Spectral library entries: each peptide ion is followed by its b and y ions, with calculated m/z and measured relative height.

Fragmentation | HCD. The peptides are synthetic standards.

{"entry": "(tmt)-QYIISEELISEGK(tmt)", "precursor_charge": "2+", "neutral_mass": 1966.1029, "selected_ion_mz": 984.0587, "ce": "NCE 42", "peaks": [[358.229, 100, "b1"], [376.276, 29, "y1"], [433.297, 39, "y2"], [521.292, 97, "b2"], [562.340, 11, "y3"], [634.376, 57, "b3"], [649.372, 30, "y4"], [747.460, 21, "b4"], [762.456, 12, "y5"], [834.492, 10, "b5"], [875.540, 6, "y6"], [963.535, 11, "b6"], [1004.583, 4, "y7"], [1092.578, 18, "b7"], [1133.625, 2, "y8"], [1205.661, 5, "b8"], [1220.657, 6, "y9"], [1333.741, 2, "y10"]]}

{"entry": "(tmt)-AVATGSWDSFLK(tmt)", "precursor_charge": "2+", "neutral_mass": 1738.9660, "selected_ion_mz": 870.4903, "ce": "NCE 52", "peaks": [[301.207, 100, "b1"], [376.276, 14, "y1"], [400.276, 45, "b2"], [471.313, 21, "b3"], [489.360, 5, "y2"], [572.361, 7, "b4"], [629.382, 6, "b5"], [716.414, 3, "b6"], [723.460, 1, "y4"], [1017.520, 2, "b8"]]}

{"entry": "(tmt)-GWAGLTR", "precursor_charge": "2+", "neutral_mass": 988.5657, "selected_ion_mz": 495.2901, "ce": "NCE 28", "peaks": [[175.119, 100, "y1"], [276.167, 4, "y2"], [287.192, 11, "b1"], [446.272, 8, "y4"], [473.271, 54, "b2"], [517.309, 11, "y5"], [544.308, 12, "b3"], [601.330, 26, "b4"], [703.389, 6, "y6"], [714.414, 41, "b5"], [815.461, 39, "b6"]]}

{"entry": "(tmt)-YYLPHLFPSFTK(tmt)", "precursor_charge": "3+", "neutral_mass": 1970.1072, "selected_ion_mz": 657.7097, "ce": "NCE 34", "peaks": [[376.276, 8, "y1"], [393.234, 2, "b1"], [404.742, 11, "y5++"], [452.250, 100, "b5++"], [477.323, 10, "y2"], [478.276, 4, "y6++"], [508.792, 31, "b6++"], [556.297, 8, "b2"], [582.326, 11, "b7++"], [624.392, 9, "y3"], [669.381, 47, "b3"], [711.424, 12, "y4"], [766.434, 7, "b4"], [808.477, 61, "y5"], [903.493, 7, "b5"], [955.545, 15, "y6"], [1016.577, 3, "b6"], [1068.629, 2, "y7"], [1163.645, 2, "b7"]]}

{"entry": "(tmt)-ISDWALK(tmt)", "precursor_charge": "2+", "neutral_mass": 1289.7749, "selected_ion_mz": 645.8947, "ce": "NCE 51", "peaks": [[343.254, 27, "b1"], [376.276, 28, "y1"], [430.286, 16, "b2"], [489.360, 14, "y2"], [545.313, 100, "b3"], [560.397, 8, "y3"], [731.393, 9, "b4"], [746.476, 3, "y4"], [802.430, 3, "b5"]]}

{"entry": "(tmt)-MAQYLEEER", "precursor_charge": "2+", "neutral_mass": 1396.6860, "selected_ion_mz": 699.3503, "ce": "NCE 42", "peaks": [[175.119, 100, "y1"], [304.162, 53, "y2"], [361.211, 47, "b1"], [432.248, 36, "b2"], [433.204, 23, "y3"], [560.306, 100, "b3"], [562.247, 7, "y4"], [675.331, 7, "y5"], [723.370, 62, "b4"], [836.454, 24, "b5"], [838.394, 11, "y6"], [965.496, 15, "b6"], [966.453, 8, "y7"], [1037.490, 19, "y8"], [1094.539, 6, "b7"]]}

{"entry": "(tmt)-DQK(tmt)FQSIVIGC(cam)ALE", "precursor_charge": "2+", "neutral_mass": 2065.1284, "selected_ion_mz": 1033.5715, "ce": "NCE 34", "peaks": [[148.060, 2, "y1"], [261.145, 5, "y2"], [345.197, 8, "b1"], [473.256, 2, "b2"], [492.212, 1, "y4"], [653.382, 72, "b7++"], [662.318, 1, "y6"], [702.916, 100, "b8++"], [759.458, 36, "b9++"], [787.969, 20, "b10++"], [830.514, 4, "b3"], [867.984, 15, "b11++"], [903.503, 15, "b12++"], [960.045, 5, "b13++"], [977.582, 3, "b4"], [1105.641, 4, "b5"], [1192.673, 6, "b6"], [1305.757, 8, "b7"], [1404.825, 7, "b8"], [1517.909, 3, "b9"], [1574.931, 1, "b10"]]}

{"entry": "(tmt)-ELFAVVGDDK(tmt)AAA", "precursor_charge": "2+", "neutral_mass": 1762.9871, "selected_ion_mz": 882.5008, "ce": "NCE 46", "peaks": [[359.213, 100, "b1"], [472.297, 49, "b2"], [589.387, 13, "y4"], [619.365, 40, "b3"], [690.402, 31, "b4"], [704.414, 4, "y5"], [789.471, 9, "b5"], [876.462, 2, "y7"], [888.539, 2, "b6"]]}

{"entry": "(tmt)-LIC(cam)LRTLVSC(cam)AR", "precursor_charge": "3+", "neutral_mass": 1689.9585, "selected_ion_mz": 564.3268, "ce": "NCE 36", "peaks": [[175.119, 98, "y1"], [246.156, 10, "y2"], [247.113, 2, "y4++"], [296.647, 2, "y5++"], [343.254, 40, "b1"], [406.187, 10, "y3"], [443.281, 46, "b5++"], [456.338, 64, "b2"], [481.764, 5, "y8++"], [493.219, 82, "y4"], [493.805, 15, "b6++"], [538.306, 17, "y9++"], [550.347, 74, "b7++"], [592.287, 86, "y5"], [599.881, 48, "b8++"], [616.369, 65, "b3"], [618.321, 14, "y10++"], [643.397, 60, "b9++"], [674.863, 50, "y11++"], [705.371, 58, "y6"], [723.412, 69, "b10++"], [729.453, 29, "b4"], [758.931, 51, "b11++"], [806.419, 100, "y7"]]}

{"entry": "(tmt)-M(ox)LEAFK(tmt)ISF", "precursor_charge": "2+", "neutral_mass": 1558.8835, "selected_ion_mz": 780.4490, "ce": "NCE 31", "peaks": [[166.086, 8, "y1"], [377.206, 55, "b1"], [490.290, 18, "b2"], [597.852, 68, "b6++"], [619.332, 26, "b3"], [654.393, 100, "b7++"], [690.369, 18, "b4"], [697.910, 66, "b8++"], [723.460, 40, "y4"], [837.438, 13, "b5"], [870.529, 52, "y5"], [941.566, 98, "y6"], [1070.608, 66, "y7"], [1183.692, 90, "y8"]]}

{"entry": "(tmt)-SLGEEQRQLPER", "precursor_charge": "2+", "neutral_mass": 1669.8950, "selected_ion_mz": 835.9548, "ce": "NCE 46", "peaks": [[175.119, 100, "y1"], [317.202, 49, "b1"], [401.214, 29, "y3"], [430.286, 21, "b2"], [463.762, 6, "y7++"], [487.308, 18, "b3"], [514.298, 16, "y4"], [515.280, 15, "b7++"], [616.350, 38, "b4"], [642.357, 9, "y5"], [745.393, 34, "b5"], [873.452, 15, "b6"], [1029.553, 9, "b7"]]}

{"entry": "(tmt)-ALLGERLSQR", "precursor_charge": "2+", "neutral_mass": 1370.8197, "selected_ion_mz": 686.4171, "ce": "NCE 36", "peaks": [[175.119, 100, "y1"], [301.207, 44, "b1"], [303.178, 5, "y2"], [390.210, 9, "y3"], [414.291, 42, "b2"], [435.274, 11, "b6++"], [479.775, 5, "y8++"], [503.294, 18, "y4"], [527.375, 26, "b3"], [535.332, 9, "b8++"], [536.317, 7, "y9++"], [584.397, 6, "b4"], [599.361, 41, "b9++"], [659.395, 25, "y5"], [713.440, 28, "b5"], [845.459, 16, "y7"], [958.543, 8, "y8"], [1071.627, 12, "y9"], [1197.715, 55, "b9"]]}